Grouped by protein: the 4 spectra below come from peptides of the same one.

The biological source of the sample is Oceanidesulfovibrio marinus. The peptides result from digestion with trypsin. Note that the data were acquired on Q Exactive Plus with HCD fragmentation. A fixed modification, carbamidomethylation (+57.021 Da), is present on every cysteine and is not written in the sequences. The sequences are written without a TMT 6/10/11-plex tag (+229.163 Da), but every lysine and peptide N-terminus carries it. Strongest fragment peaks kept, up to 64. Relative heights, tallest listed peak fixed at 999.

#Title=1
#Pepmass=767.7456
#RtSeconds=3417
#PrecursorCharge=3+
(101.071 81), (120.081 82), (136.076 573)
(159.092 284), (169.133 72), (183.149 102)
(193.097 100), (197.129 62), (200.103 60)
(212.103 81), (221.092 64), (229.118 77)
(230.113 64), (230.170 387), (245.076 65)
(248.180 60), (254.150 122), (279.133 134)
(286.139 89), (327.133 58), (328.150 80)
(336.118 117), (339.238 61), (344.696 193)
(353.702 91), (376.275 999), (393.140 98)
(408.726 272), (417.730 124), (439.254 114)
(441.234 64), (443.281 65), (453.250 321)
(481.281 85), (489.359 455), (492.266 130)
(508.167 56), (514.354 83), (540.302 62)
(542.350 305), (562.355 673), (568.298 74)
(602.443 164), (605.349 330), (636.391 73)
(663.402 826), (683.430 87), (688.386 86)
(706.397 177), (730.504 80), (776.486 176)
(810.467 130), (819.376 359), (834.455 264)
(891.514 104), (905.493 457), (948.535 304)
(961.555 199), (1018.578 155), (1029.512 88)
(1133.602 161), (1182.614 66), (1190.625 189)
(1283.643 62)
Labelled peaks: y1+ +K = 376.275 | y2+ +W = 562.355 | y3+ +T = 663.402 | y4+ +I = 776.486 | y5+ +D = 891.514 | y6+ +G = 948.535 | y9+ +DGY = 1283.643 | b2+ +DF = 492.266 | b3+ +L = 605.349 | b4+ +T = 706.397 | b5+ +Q = 834.455 | b6+ +A = 905.493 | b7+ +L = 1018.578 | b8+ +D = 1133.602 | b9+ +G = 1190.625 | b4-H2O+ = 688.386 | int. GY-CO = 193.097 | int. QA = 200.103 | int. TQ-H2O = 212.103 | int. GY = 221.092 | int. LD = 229.118 | int. TQ = 230.113 | int. LDG = 286.139 | int. DGY = 336.118 | int. DGYG = 393.140 | Imm-Q = 101.071 | Imm-F = 120.081 | Imm-Y = 136.076 | Imm-W = 159.092 | tag ion = 230.170
Leading candidate: DFLTQALDGYGDITWK [99%]

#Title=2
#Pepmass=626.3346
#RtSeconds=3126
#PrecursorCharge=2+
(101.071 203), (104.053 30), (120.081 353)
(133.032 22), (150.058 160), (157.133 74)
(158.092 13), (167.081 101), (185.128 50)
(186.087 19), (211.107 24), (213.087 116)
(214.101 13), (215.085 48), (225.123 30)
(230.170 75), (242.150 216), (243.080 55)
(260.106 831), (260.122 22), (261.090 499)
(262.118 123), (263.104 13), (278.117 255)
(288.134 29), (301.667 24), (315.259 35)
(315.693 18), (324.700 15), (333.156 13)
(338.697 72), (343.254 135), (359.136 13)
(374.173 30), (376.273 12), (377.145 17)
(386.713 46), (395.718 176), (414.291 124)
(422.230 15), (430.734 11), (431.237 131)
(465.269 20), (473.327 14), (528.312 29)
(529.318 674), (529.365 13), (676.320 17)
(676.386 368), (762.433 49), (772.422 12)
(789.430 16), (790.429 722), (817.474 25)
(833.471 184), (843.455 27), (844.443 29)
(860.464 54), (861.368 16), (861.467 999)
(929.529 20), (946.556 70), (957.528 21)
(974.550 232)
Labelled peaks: y1+ +M = 150.058 | y2+ +Q = 278.117 | b1+ +I = 343.254 | b2+ +A = 414.291 | b3+ +D = 529.318 | b4+ +F = 676.386 | b5+ +N = 790.429 | b6+ +A = 861.467 | b7+ +L = 974.550 | y2-H2O+ = 260.106 | y2-NH3+ = 261.090 | y3-NH3+ = 374.173 | b5-H2O+ = 772.422 | b6-H2O+ = 843.455 | b6-NH3+ = 844.443 | b7-NH3+ = 957.528 | a1+ = 315.259 | a5+ = 762.433 | a6+ = 833.471 | a7+ = 946.556 | int. AL-CO = 157.133 | int. NA-CO = 158.092 | int. AL = 185.128 | int. NA = 186.087 | int. LQ = 242.150 | int. FN = 262.118 | int. DF = 263.104 | int. FNA = 333.156 | int. DFN = 377.145 | Imm-Q = 101.071 | Imm-M = 104.053 | Imm-F = 120.081 | tag ion = 230.170
Leading candidate: IADFNALQM [99%]

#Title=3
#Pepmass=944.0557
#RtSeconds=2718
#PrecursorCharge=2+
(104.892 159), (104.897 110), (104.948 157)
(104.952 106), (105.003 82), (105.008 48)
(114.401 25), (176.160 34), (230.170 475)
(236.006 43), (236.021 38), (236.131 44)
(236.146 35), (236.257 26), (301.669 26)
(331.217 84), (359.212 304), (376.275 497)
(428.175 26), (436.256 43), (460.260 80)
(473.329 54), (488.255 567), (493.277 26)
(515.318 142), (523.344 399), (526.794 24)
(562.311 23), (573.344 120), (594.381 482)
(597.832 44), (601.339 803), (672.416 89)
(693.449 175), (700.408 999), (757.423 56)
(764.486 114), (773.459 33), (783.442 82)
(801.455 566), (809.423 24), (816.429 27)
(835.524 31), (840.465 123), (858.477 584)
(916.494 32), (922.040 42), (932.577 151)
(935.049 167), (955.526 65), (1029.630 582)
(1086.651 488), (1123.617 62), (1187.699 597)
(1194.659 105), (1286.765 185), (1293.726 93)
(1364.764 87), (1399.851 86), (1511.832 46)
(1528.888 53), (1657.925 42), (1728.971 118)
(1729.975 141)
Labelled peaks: y1+ +K = 376.275 | y2+ +F = 523.344 | y3+ +A = 594.381 | y4+ +V = 693.449 | y5+ +A = 764.486 | y6+ +A = 835.524 | y7+ +P = 932.577 | y8+ +P = 1029.630 | y8++ = 515.318 | y9+ +G = 1086.651 | y10+ +T = 1187.699 | y11+ +V = 1286.765 | y12+ +L = 1399.851 | y13+ +E = 1528.888 | b1+ +E = 359.212 | b2+ +E = 488.255 | b3+ +L = 601.339 | b4+ +V = 700.408 | b5+ +T = 801.455 | b6+ +G = 858.477 | b7+ +P = 955.526 | b9+ +PA = 1123.617 | b10+ +A = 1194.659 | b11+ +V = 1293.726 | b12+ +A = 1364.764 | b13+ +F = 1511.832 | b5-H2O+ = 783.442 | b6-H2O+ = 840.465 | a1+ = 331.217 | a2+ = 460.260 | a3+ = 573.344 | a4+ = 672.416 | a5+ = 773.459 | precursor-H2O++ = 935.049 | int. PPAAV = 436.256 | tag ion = 230.170
Leading candidate: EELVTGPPAAVAFK [99%]

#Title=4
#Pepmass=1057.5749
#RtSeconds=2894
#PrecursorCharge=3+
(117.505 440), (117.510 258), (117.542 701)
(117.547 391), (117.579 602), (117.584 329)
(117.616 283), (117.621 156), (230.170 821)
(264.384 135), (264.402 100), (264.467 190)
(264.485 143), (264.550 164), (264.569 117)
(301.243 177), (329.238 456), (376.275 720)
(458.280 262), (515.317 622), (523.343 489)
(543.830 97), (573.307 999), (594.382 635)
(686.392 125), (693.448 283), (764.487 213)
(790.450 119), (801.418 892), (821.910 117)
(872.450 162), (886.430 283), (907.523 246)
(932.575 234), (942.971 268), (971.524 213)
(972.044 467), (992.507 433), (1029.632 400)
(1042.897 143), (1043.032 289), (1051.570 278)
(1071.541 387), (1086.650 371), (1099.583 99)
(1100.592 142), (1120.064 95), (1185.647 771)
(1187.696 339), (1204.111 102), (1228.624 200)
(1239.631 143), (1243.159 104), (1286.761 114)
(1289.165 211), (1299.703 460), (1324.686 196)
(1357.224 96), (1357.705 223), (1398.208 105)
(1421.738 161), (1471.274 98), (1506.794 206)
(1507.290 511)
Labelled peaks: y1+ +K = 376.275 | y2+ +F = 523.343 | y3+ +A = 594.382 | y4+ +V = 693.448 | y5+ +A = 764.487 | y7+ +PA = 932.575 | y8+ +P = 1029.632 | y8++ = 515.317 | y9+ +G = 1086.650 | y9++ = 543.830 | y10+ +T = 1187.696 | y11+ +V = 1286.761 | y15++ = 907.523 | y16++ +E = 972.044 | y18++ +QE = 1100.592 | y20++ +AV = 1185.647 | y21++ +D = 1243.159 | y22++ +L = 1299.703 | y23++ +D = 1357.224 | y24++ +E = 1421.738 | b1+ +V = 329.238 | b2+ +E = 458.280 | b3+ +D = 573.307 | b4+ +L = 686.392 | b5+ +D = 801.418 | b6+ +A = 872.450 | b7+ +V = 971.524 | b8+ +Q = 1099.583 | b9+ +E = 1228.624 | b12++ +ERE = 821.910 | b13++ +E = 886.430 | b14++ +L = 942.971 | b15++ +V = 992.507 | b16++ +T = 1043.032 | b17++ +G = 1071.541 | b18++ +P = 1120.064 | b20++ +PA = 1204.111 | b21++ +A = 1239.631 | b22++ +V = 1289.165 | b23++ +A = 1324.686 | b24++ +F = 1398.208 | a1+ = 301.243 | precursor-H2O+++ = 1051.570 | tag ion = 230.170
Leading candidate: VEDLDAVQEEREELVTGPPAAVAFK [99%]

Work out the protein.
Glycine--tRNA ligase beta subunit (glyS, A0A6M4X901).

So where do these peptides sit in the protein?
VEDLDAVQEEREELVTGPPAAVAFK (56-80), EELVTGPPAAVAFK (67-80), DFLTQALDGYGDITWK (500-515), IADFNALQM (685-693).

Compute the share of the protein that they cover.
50 of 693 residues (7%).